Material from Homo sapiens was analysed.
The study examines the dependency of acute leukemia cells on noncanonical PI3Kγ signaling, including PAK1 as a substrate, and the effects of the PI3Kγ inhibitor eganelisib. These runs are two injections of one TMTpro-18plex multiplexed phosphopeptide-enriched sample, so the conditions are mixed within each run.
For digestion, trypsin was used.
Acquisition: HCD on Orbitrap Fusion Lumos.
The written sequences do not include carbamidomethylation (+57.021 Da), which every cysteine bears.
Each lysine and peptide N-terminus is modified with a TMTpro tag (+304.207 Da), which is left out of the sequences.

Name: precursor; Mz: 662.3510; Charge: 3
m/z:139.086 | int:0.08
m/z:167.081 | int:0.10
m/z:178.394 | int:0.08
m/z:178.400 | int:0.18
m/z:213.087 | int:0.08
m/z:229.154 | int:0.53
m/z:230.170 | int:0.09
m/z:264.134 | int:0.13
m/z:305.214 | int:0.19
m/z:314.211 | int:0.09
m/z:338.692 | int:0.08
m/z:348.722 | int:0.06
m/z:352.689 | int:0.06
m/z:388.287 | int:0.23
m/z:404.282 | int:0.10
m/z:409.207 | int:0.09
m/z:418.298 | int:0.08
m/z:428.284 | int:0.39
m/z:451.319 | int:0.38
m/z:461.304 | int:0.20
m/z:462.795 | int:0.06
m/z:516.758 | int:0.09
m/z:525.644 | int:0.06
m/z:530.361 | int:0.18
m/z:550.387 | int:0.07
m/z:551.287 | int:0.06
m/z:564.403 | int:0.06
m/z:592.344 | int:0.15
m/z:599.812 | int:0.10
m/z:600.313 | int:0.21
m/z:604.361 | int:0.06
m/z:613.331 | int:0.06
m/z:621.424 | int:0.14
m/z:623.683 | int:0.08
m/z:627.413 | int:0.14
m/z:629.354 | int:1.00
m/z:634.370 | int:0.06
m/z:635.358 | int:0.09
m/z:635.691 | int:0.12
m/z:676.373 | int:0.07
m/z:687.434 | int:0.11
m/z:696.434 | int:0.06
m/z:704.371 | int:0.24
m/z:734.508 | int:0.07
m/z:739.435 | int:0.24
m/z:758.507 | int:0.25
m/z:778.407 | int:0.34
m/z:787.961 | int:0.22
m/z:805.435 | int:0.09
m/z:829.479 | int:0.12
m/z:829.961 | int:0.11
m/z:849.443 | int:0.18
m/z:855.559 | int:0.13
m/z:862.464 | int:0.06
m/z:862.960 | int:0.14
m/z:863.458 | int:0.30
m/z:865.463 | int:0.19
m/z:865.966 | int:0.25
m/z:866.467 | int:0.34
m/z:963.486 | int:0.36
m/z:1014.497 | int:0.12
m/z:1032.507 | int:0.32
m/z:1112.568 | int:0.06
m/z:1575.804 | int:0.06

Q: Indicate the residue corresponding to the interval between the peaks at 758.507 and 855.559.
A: The gap amounts to 97.052; the matching residue is proline (P) at residue mass 97.053.

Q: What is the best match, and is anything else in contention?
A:
- VGMADANS[Phospho]PPKPL (0.99)

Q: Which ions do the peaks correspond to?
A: 229.154 -> y2 | 305.214 -> tag ion | 404.282 -> b1 | 428.284 -> y5²⁺ | 461.304 -> b2 | 462.795 -> y6-H3PO4²⁺ | 592.344 -> b3 | 627.413 -> internal PPK | 758.507 -> y4 | 778.407 -> b5 | 829.961 -> b11-H3PO4²⁺ | 849.443 -> b6 | 855.559 -> y5 | 963.486 -> b7 | 1032.507 -> b8-H3PO4

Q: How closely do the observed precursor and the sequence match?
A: Compared with the calculated m/z (662.3523), the error amounts to -1.9 ppm.